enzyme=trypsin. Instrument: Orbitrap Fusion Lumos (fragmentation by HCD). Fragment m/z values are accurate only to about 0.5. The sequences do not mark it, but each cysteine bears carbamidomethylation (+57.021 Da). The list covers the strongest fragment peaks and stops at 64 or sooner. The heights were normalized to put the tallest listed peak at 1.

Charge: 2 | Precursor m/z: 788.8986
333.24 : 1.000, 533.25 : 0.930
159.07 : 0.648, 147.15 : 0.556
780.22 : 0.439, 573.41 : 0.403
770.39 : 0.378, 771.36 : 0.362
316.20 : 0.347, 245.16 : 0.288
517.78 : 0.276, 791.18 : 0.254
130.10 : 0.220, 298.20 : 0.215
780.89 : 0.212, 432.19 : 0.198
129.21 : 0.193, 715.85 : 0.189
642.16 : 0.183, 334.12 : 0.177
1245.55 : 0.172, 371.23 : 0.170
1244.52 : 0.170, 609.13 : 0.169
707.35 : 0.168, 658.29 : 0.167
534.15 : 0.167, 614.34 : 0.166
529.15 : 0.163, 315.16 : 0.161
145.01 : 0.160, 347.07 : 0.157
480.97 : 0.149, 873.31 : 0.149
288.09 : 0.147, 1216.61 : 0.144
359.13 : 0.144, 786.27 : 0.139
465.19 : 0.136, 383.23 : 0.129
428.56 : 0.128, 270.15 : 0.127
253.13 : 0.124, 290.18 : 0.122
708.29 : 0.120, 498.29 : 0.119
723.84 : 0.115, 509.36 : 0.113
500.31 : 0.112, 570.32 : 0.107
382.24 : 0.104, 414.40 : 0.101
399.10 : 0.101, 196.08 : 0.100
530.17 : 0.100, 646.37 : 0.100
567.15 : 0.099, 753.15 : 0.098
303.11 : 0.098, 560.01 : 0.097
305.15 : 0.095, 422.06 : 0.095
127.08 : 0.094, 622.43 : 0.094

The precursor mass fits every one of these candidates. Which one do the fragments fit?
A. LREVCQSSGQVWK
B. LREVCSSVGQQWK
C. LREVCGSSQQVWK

A, namely LREVCQSSGQVWK. Series b and y, matched ions: 17 for A, 10 for B and 13 for C.

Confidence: 0.99
Assignments:
130.10 → y1-NH3
147.15 → y1
159.07 → Imm-W
253.13 → b2-NH3
270.15 → b2
315.16 → y2-H2O
316.20 → y2-NH3
333.24 → y2
371.23 → a3
382.24 → b3-NH3
399.10 → b3
432.19 → y3
498.29 → b4
573.41 → b10++
658.29 → b5
780.22 → parent-H2O++
786.27 → b6
791.18 → y7
873.31 → b7
1244.52 → b11